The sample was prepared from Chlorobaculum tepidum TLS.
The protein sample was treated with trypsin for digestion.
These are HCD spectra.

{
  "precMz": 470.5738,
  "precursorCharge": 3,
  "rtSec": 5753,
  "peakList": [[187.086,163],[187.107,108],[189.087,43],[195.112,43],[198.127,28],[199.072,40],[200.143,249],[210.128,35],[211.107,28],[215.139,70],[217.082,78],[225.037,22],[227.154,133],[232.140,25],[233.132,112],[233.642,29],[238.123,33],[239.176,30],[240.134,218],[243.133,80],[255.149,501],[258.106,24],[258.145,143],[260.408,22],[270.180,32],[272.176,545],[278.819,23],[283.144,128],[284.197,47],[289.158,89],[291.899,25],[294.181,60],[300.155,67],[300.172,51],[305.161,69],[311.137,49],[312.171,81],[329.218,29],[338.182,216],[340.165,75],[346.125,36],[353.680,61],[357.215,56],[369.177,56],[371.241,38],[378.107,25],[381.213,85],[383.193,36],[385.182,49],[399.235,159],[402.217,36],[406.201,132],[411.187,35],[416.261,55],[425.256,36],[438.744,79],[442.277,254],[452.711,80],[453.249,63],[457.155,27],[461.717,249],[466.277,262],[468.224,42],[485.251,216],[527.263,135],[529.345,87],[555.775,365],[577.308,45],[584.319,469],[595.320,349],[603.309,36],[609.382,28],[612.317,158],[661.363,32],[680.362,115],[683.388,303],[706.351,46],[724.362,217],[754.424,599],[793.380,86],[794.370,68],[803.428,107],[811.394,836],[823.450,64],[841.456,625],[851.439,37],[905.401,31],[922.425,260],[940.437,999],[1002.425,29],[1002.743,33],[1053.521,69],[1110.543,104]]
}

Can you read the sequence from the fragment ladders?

From precursor m/z 470.5738 and charge 3+, the neutral mass comes to 1408.700 Da.

The y-ion series, read from the C-terminus, with a start of 19.018 (water plus a proton):
y2 338.182: +319.164 = a gap that may be R + Y (this step gives no order)
y3 466.277: +128.095 = K
y4 595.320: +129.043 = E
y5 724.362: +129.042 = E
y6 811.394: +87.032 = S
y7 940.437: +129.043 = E
y8 1053.521: +113.084 = L/I
y9 1110.543: +57.022 = G
From the final y ion to the full peptide (MH+): 299.16 = a gap that may be L/I + W (this step gives no order)

These steps get as far as {299.16}GLESEEK{319.164}, leaving the gaps open. L = Leu or Ile.

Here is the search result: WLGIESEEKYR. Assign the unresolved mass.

299.16 Da is WL, whose residues add up to 299.163.
319.164 Da is YR, whose residues add up to 319.164.
Its calculated mass is 1408.699 Da, and the precursor gives 1408.700.

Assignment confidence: 99%
Annotation: 189.09: ES-CO internal, 199.07: ES-H2O internal, 215.14: IE-CO internal, 217.08: ES internal, 233.64: y3 2+, 243.13: IE internal, 272.18: a2, 284.20: LGI internal, 289.16: y4-H2O 2+, 300.16: GIE internal, 300.17: b2, 338.18: y2, 346.13: ESE internal, 353.68: y5-H2O 2+, 406.20: y6 2+, 461.72: y7-H2O 2+, 466.28: y3, 527.26: y8 2+, 555.78: y9 2+, 577.31: y4-H2O, 595.32: y4, 603.31: y10-H2O 2+, 612.32: y10 2+, 706.35: y5-H2O, 724.36: y5, 793.38: y6-H2O, 794.37: y6-NH3, 811.39: y6, 922.43: y7-H2O, 940.44: y7, 1053.52: y8, 1110.54: y9
Looks chimeric with: VSAVVYFR (2+, m/z 470.77): 187.11: b2, 258.15: b3, 357.22: b4, 485.25: y3, 584.32: y4, 683.39: y5, 754.42: y6, 841.46: y7